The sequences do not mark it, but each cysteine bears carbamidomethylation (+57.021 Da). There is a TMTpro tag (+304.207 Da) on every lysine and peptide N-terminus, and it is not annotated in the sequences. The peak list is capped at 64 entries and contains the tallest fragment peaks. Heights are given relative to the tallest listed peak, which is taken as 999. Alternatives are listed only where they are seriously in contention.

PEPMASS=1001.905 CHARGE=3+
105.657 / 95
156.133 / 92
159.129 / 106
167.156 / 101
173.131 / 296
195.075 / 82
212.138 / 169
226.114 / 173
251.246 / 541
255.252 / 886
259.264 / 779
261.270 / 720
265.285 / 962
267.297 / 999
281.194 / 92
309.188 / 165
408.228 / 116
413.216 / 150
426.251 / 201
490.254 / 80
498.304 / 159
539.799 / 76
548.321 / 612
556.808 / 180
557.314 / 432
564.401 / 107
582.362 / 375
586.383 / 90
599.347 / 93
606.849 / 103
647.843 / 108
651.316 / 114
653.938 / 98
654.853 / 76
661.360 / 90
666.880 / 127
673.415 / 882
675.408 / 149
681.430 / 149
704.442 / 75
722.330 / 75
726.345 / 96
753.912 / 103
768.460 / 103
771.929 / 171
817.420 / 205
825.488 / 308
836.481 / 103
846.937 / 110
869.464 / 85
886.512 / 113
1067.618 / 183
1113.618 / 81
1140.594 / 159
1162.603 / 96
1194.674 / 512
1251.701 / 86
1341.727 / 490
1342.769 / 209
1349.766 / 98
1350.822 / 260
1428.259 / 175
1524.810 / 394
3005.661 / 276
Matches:
1. APLSPNQTVELSLPLNTVGSVMK	probable, 90%
Chemical formula: C121[13C]14H229N29[15N]4O40S
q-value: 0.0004
Measured neutral mass: 3002.693 Da
Cleavage: one end was not made by the enzyme
Fragment ions:
  582.362 y2
  586.383 b3
  666.880 y10-NH3++
  673.415 b4
  681.430 y3
  768.460 y4
  825.488 y5
  1113.618 b8
  1194.674 b9-H2O
  1341.727 b10
  1349.766 y10
  1524.810 b12-NH3

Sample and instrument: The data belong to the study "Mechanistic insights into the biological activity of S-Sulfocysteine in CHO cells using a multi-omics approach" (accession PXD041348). Origin (species): Cricetulus griseus. Recorded for this sample: run type: fraction series; strain: CHO-K1 GS; material: cells; extract: tryptic peptides, high pH reversed-phase fraction; fraction: fraction 4. Enzyme used for proteolysis: trypsin. Spectra were acquired on timsTOF Pro.